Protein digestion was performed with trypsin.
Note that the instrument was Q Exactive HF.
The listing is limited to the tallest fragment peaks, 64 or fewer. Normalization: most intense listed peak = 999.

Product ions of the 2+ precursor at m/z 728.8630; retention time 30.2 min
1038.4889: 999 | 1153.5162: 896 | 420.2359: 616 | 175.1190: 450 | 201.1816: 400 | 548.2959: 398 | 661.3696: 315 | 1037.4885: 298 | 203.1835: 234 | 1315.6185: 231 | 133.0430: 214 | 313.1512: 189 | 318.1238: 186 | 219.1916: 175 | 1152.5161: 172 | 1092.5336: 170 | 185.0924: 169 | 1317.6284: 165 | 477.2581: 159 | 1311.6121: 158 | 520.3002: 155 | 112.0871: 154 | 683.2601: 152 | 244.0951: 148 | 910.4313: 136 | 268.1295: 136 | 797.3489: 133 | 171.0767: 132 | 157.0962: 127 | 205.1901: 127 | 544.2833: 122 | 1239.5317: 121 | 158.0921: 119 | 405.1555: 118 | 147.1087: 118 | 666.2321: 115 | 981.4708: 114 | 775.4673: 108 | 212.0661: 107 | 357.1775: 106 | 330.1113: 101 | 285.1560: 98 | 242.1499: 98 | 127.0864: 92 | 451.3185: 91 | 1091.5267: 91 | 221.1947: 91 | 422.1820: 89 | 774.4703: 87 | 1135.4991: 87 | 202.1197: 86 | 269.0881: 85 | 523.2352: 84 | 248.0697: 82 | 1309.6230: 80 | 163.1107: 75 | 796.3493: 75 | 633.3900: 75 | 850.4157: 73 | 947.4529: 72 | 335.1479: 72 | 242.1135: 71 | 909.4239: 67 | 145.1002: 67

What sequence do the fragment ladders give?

In neutral form, the 2+ precursor at m/z 728.8630 has a mass of 1455.711 Da.

y ions: C-terminus first, starting mass water plus a proton (19.018):
y1 175.1190: +156.1012 = R
y2 335.1479: +160.0289 = C(+57.02)
y3 422.1820: +87.0341 = S
y4 523.2352: +101.0532 = T
y5 683.2601: +160.0249 = C(+57.02)
y6 796.3493: +113.0892 = L/I
y7 909.4239: +113.0746 = L/I
y? 1037.4885: +128.0646 = possibly Q, or A + G
From the last y ion up to MH+: 419.23 = D with the terminal +304.21

Series: b; read from: N-terminus; start: a proton (1.007):
b1 420.2359: +419.2286 = D with the terminal +304.21
b2 477.2581: +57.0222 = G
b3 548.2959: +71.0378 = A
b4 661.3696: +113.0737 = L/I
b5 774.4703: +113.1007 = L/I

This spectrum was matched to (itraq8)-DGALIC(cam)TSC(cam)R, which has a computed mass of 1455.712 Da. Caveat: nothing in these steps tells L from I.

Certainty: 99%
Peak identities: b1 = 420.2359 | y1 = 175.1190 | b3 = 548.2959 | b4 = 661.3696 | y9 = 1037.4885 | imm C(cam) = 133.0430 | y2-NH3 = 318.1238 | b2 = 477.2581 | a3 = 520.3002 | imm R-NH3 = 112.0871 | y5 = 683.2601 | y1-NH3 = 158.0921 | y3-NH3 = 405.1555 | y5-NH3 = 666.2321 | int GAL = 242.1499 | y3 = 422.1820 | b5 = 774.4703 | y4 = 523.2352 | y6 = 796.3493 | a4 = 633.3900 | y2 = 335.1479 | y7 = 909.4239